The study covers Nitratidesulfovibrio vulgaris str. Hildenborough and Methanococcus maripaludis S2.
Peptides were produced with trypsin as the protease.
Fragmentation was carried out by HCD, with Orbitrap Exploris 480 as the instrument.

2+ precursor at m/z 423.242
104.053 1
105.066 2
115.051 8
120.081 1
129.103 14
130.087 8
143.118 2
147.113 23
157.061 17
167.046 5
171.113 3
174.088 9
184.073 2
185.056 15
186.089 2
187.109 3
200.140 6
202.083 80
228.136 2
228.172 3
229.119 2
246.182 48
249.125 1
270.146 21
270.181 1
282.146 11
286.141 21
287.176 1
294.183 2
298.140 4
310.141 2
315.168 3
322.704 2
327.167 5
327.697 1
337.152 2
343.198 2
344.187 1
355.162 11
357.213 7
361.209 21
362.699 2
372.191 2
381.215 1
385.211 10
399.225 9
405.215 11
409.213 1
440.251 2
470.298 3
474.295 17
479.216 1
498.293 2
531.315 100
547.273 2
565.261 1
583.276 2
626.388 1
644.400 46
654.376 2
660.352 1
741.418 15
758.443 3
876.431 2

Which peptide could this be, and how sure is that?
#1 SNIGIDVK - 99%

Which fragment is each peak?
129.103: y1-H2O
130.087: y1-NH3
143.118: int IG-CO
147.113: y1
171.113: int IG
174.088: a2
184.073: b2-H2O
185.056: b2-NH3
200.140: int NI-CO
202.083: b2
228.136: int NI
228.172: y2-H2O
229.119: int ID
246.182: y2
286.141: int GID
298.140: b3-NH3
315.168: b3
322.704: y6++
343.198: y3-H2O
344.187: y3-NH3
355.162: b4-NH3
361.209: y3
372.191: b4
385.211: int GIDV
399.225: int IGID
474.295: y4
531.315: y5
583.276: b6-NH3
626.388: y6-H2O
644.400: y6
741.418: y7-NH3
758.443: y7

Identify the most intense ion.
The ion at m/z 531.315 is y5, corresponding to the last 5 residues (GIDVK), charge 1+.